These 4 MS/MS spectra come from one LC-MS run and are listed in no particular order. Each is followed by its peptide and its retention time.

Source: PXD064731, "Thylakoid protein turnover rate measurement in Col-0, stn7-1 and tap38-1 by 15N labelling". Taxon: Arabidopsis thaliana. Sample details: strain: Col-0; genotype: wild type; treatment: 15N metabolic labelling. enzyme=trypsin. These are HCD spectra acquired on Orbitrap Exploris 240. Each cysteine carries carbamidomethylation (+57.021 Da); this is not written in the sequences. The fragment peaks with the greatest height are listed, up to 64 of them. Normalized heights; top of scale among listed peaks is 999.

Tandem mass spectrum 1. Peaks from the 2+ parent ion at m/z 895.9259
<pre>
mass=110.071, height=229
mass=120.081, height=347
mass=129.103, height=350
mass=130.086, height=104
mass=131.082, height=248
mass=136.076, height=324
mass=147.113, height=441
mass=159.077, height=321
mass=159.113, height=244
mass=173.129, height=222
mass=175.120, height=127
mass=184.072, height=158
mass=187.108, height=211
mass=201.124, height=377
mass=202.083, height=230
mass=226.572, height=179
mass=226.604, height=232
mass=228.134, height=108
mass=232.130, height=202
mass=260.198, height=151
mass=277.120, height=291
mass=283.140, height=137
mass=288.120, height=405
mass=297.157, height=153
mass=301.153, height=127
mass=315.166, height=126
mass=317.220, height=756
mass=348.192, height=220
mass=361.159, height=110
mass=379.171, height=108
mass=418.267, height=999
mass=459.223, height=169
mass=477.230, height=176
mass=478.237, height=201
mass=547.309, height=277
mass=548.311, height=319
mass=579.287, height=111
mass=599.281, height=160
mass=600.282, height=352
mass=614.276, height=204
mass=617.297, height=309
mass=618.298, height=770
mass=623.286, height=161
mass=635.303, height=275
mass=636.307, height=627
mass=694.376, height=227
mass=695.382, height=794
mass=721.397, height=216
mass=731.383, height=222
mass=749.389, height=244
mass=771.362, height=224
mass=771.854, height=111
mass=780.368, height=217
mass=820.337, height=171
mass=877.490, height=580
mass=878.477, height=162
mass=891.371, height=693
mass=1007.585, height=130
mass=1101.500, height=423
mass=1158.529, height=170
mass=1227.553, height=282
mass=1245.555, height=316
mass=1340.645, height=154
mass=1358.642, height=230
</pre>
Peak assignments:
- y3 +VGG, 232.13
- y14, 1340.65
- b2 +SA, 159.08
- b3 +E, 288.12
- b7, 820.34
- b8 +A, 891.37
- b10 +PL, 1101.50
- b11 +G, 1158.53
- b12 +S, 1245.56
- b12^2, 623.29
- b13 +L, 1358.64
- b15^2 +NS, 780.37
- y4-H2O, 301.15
- b12-H2O, 1227.55
- b12-H2O^2, 614.28
- b15-H2O^2, 771.36
- b15-NH3^2, 771.85
- a2, 131.08
- internal SLN-H2O, 297.16
- internal SLN, 315.17
- imm. H, 110.07
- imm. Y, 136.08
What it could be:
1) SAEYMTHAPLGSLNSVGG - 99%
Eluted at 44.6 min

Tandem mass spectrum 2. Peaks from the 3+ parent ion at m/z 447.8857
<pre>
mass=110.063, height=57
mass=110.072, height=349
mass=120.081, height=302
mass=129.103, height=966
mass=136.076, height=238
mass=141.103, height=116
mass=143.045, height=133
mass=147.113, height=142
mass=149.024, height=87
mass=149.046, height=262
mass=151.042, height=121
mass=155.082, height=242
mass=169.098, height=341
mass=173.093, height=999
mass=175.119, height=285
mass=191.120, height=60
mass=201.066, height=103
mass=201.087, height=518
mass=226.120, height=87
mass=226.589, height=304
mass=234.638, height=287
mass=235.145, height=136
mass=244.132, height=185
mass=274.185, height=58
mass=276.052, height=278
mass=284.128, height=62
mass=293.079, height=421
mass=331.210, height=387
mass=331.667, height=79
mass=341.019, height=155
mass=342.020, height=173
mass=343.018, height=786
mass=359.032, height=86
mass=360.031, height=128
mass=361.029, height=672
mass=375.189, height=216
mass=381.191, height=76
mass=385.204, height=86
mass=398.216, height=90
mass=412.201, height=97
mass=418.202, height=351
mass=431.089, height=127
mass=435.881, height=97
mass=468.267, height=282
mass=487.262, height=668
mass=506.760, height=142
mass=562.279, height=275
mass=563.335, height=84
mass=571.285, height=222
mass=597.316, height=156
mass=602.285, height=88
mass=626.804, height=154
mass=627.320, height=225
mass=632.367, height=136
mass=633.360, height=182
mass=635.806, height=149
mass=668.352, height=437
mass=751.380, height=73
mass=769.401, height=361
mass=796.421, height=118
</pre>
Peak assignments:
- y1 +R, 175.12
- y2 +V, 274.19
- y3 +G, 331.21
- y4 +H, 468.27
- y4^2, 234.64
- y5 +E, 597.32
- y6 +A, 668.35
- y7 +T, 769.40
- y7^2, 385.20
- y9^2 +DK, 506.76
- y10^2 +E, 571.29
- y10^3, 381.19
- y11^2 +E, 635.81
- b2 +AE, 201.09
- y4-NH3^2, 226.12
- y7-H2O, 751.38
- y10-H2O^2, 562.28
- y11-H2O^2, 626.80
- a2, 173.09
- imm. H, 110.07
What it could be:
1) AEEDKTAEHGVR - 99%
Eluted at 15.5 min

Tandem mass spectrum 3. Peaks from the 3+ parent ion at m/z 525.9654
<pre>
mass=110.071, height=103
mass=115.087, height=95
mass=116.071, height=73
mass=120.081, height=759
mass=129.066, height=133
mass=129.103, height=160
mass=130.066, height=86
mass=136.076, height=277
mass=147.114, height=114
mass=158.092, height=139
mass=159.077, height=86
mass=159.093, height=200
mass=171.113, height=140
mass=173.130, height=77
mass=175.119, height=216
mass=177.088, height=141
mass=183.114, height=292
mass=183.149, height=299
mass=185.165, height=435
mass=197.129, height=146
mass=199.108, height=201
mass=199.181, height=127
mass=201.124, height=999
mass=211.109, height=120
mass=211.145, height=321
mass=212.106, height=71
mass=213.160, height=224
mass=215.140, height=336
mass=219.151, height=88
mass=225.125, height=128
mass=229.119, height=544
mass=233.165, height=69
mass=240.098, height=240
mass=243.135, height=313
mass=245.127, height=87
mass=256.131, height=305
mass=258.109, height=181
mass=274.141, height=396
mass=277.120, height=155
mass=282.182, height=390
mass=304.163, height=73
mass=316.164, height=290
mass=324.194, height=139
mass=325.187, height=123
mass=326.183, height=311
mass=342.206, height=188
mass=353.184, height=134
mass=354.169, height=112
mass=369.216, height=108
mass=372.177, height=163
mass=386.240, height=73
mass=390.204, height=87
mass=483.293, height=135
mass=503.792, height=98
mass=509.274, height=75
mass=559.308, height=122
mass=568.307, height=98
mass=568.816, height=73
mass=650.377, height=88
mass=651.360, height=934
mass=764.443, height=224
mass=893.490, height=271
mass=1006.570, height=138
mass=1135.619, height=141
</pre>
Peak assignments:
- y1 +R, 175.12
- y2 +Q(deam), 304.16
- y5 +PHI, 651.36
- y5^2, 326.18
- y6 +L, 764.44
- y7 +E, 893.49
- y8 +L, 1006.57
- y8^2, 503.79
- y9 +E, 1135.62
- y9^2, 568.31
- b2 +EV, 229.12
- b3 +L, 342.21
- y1-NH3, 158.09
- y9-H2O^2, 559.31
- b2-H2O, 211.11
- b3-H2O, 324.19
- a2, 201.12
- internal ELE-H2O, 354.17
- internal ELE, 372.18
- imm. H, 110.07
What it could be:
1) EVLVELELPHIQ(deam)R - 99%
Eluted at 56.1 min

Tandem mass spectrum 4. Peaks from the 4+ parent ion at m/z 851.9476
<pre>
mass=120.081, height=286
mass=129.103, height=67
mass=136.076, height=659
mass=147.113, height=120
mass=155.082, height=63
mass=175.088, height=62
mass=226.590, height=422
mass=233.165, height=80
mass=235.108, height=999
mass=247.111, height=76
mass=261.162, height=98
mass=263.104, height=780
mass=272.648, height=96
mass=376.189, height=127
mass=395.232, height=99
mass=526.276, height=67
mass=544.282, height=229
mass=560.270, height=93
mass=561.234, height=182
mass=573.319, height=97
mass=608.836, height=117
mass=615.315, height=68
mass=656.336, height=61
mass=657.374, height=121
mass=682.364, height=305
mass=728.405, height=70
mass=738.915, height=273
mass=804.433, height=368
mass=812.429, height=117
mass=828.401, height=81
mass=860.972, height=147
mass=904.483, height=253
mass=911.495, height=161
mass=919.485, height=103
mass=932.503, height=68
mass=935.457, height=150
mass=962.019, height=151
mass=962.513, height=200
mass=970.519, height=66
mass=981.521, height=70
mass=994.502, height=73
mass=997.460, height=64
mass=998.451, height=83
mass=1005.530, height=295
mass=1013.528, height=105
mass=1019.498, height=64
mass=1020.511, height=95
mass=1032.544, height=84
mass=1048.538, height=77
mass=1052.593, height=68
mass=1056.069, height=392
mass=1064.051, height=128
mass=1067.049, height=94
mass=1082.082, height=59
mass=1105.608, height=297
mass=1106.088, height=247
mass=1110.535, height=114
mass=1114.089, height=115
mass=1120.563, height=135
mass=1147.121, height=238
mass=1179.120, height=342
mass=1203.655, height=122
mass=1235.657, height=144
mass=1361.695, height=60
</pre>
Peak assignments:
- y5, 544.28
- y5^2, 272.65
- y6 +A, 615.32
- y7 +L, 728.41
- y9 +FG, 932.50
- y11^2 +GR, 573.32
- y12^2 +A, 608.84
- y13^2 +F, 682.36
- y14^2 +L, 738.92
- y15^2 +M, 804.43
- y16^2 +L, 860.97
- y17^2 +T, 911.50
- y18^2 +T, 962.02
- y19^2 +S, 1005.53
- y20^2 +T, 1056.07
- y21^2 +V, 1105.61
- y22^2 +M(ox), 1179.12
- y23^2 +I, 1235.66
- y27^3, 962.51
- b2 +DF, 263.10
- b3 +I, 376.19
- b9, 935.46
- b10 +I, 1048.54
- y5-H2O, 526.28
- y22-CH4SO^2, 1147.12
- y23-CH4SO^2, 1203.66
- a2, 235.11
- internal FI-CO, 233.17
- internal M(ox)V, 247.11
- internal FI, 261.16
- imm. F, 120.08
What it could be:
1) DFIGSSTNLIM(ox)VTSTTLMLFAGRFGLAPSANR - 99%
Eluted at 108.5 min